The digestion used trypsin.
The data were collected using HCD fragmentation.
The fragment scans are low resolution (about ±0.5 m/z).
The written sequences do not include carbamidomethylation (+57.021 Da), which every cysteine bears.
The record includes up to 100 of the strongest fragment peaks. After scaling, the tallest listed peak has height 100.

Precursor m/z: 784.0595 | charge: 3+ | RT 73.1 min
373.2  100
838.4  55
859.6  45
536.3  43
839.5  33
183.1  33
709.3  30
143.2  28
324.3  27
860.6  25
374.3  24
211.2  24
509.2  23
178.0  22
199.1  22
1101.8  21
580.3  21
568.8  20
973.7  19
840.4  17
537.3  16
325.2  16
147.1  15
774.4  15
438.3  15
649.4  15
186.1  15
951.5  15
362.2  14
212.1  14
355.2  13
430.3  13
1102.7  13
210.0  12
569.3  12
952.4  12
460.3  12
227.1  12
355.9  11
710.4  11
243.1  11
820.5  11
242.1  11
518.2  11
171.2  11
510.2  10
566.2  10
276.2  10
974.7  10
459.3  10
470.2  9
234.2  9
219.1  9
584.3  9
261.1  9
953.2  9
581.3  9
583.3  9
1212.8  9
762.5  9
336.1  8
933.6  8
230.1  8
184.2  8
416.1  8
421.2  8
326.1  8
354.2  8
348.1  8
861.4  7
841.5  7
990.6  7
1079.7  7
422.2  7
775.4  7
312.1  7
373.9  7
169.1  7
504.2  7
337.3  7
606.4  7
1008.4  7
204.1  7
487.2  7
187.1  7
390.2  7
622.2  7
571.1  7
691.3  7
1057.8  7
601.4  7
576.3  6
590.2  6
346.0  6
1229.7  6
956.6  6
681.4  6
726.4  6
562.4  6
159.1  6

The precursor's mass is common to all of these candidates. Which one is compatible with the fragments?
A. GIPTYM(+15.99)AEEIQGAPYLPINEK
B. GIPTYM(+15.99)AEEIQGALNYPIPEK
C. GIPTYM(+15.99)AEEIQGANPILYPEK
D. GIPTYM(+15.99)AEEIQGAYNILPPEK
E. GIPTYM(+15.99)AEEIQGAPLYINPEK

C
How many b and y ions match? 10 for A, 14 for B, 16 for C, 12 for D and 11 for E.

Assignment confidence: almost certain
Identified fragments:
y3	373.2
y7	859.6
y4	536.3
a2	143.2
y7 13C	860.6
y10	1101.8
y8	973.7
y4 13C	537.3
y1	147.1
y5	649.4
y7^2	430.3
b2	171.2
y2	276.2
y8 13C	974.7
y6	762.5
b8-18	861.4
b9-18	990.6
y11-18^2	606.4
b9	1008.4
y11	1229.7
y8-17	956.6